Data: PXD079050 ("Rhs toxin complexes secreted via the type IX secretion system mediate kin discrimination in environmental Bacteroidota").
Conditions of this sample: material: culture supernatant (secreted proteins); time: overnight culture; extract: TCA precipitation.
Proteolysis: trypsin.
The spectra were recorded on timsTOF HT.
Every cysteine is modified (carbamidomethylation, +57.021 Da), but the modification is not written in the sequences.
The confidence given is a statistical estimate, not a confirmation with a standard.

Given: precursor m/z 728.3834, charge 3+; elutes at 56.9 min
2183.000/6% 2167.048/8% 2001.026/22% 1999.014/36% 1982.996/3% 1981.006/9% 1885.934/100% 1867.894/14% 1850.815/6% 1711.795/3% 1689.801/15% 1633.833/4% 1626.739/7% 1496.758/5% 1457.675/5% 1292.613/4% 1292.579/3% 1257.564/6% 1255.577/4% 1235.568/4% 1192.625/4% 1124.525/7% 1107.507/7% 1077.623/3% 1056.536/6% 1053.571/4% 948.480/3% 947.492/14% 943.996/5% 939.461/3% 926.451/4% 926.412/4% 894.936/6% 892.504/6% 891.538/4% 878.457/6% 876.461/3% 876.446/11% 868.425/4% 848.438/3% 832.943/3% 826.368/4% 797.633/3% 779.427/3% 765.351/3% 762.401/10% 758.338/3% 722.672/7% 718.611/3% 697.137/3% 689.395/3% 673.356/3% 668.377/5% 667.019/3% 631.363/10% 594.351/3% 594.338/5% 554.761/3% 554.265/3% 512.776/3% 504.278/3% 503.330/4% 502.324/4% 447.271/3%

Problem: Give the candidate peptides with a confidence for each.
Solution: {"AIIPVHLFGQCANMEEILK": "99%"}

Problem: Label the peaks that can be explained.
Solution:
* 1885.934 = y16
* 1999.014 = y17
* 1689.801 = y14
* 947.492 = y8
* 1867.894 = y16-H2O
* 876.446 = y7
* 762.401 = y6
* 631.363 = y5
* 1981.006 = y17-H2O
* 1107.507 = y9
* 894.936 = y15++
* 1056.536 = y18++
* 594.338 = int PVHLF
* 502.324 = y4
* 1235.568 = y10
* 1292.613 = y11
* 891.538 = b8
* 447.271 = int IPVH
* 554.761 = y9++ iso1
* 554.265 = y9++

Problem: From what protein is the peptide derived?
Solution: DegT/DnrJ/EryC1/StrS family aminotransferase (D1632_09295, A0A3M7LB74), residues 128 to 146; the same sequence is also encoded elsewhere (other genes: 1).

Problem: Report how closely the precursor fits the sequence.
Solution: Compared with the calculated m/z (728.3832), the error amounts to +0.2 ppm.